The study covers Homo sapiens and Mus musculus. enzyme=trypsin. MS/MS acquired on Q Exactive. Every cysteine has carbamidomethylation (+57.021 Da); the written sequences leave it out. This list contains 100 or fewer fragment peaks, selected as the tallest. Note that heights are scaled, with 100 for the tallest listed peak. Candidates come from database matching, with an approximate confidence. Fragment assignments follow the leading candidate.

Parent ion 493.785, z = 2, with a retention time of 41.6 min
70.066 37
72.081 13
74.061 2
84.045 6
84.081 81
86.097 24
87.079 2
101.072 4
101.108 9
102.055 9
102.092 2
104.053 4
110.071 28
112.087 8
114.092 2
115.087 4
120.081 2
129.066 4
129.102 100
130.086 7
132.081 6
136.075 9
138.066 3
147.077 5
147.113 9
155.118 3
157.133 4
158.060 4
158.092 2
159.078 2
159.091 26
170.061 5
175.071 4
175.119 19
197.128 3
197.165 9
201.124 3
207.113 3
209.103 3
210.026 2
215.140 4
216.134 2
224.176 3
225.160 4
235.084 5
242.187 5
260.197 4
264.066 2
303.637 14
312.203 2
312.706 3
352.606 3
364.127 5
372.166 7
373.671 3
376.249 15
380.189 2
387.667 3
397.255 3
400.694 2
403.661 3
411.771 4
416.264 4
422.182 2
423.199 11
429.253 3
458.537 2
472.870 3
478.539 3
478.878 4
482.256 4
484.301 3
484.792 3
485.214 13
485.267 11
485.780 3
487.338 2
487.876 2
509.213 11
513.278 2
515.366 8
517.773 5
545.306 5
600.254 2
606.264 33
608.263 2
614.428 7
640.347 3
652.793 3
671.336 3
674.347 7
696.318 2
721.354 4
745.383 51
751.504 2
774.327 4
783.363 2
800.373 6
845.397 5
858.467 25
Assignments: 175.119 y(1); 416.264 y(3); 545.306 y(4); 674.347 y(5); 745.383 y(6); 858.467 y(7); 242.187 b(2); 158.092 y(1)-NH3; 224.176 b(2)-H2O; 225.160 b(2)-NH3; 101.108 a(1); 485.267 prec-NH3^2; 84.045 E-H2O immonium; 84.081 K-NH3 immonium; 86.097 L/I immonium; 101.072 Q immonium; 102.055 E immonium; 112.087 R-NH3 immonium
Call: KLAEEQLR
Probability correct: 99%
Bond coverage: 6 of 7 | Residues whose order the peaks leave open: Q6-L7